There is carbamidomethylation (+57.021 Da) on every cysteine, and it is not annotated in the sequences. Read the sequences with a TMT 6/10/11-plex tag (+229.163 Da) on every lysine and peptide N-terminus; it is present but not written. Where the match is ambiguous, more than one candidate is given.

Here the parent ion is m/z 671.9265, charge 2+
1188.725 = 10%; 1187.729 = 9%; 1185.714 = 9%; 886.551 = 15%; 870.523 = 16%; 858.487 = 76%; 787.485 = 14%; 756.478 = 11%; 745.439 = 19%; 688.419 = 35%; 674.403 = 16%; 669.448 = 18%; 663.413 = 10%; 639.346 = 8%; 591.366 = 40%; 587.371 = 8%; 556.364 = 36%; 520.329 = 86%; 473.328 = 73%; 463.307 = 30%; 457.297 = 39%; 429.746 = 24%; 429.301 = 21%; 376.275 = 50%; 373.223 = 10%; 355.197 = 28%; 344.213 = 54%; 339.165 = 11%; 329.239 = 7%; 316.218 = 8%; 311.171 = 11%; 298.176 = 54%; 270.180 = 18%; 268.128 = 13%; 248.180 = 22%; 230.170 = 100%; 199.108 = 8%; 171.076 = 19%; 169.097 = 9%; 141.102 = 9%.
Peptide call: NIVLSNPK
Estimated confidence: almost certain
Elemental formula: C55[13C]8H109N13[15N]2O16
Monoisotopic mass: 1341.8386 Da
Precursor mass error: -0.1 ppm
Matched intensity: 46%
Backbone bonds with an ion: 7 of 7
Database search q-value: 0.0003
From protein: Enoyl-CoA hydratase domain-containing protein 3, mitochondrial (ECHDC3, Q96DC8)
Residues: 58-65
Neutral mass: 1341.838 Da
Residues the ladder does not order: none
Ions assigned: {"y1": 376.275, "y2": 473.328, "y3": 587.371, "y4": 674.403, "y5": 787.485, "y6": 886.551, "b1": 344.213, "b2": 457.297, "b3": 556.364, "b4": 669.448, "b5": 756.478, "b6": 870.523, "a1": 316.218, "a2": 429.301, "precursor-NH3 2+": 663.413, "whole tag": 230.170}

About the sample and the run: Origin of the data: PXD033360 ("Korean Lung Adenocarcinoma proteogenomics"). The sample derives from Homo sapiens. Experimental condition: material: lung tissue; clinical group: never-smoker lung adenocarcinoma without EGFR or ALK alteration; extract: tryptic peptides, high-pH reversed-phase fraction, global proteome; fraction: 19. For digestion, trypsin was used. Fragmentation: HCD; instrument: Q Exactive.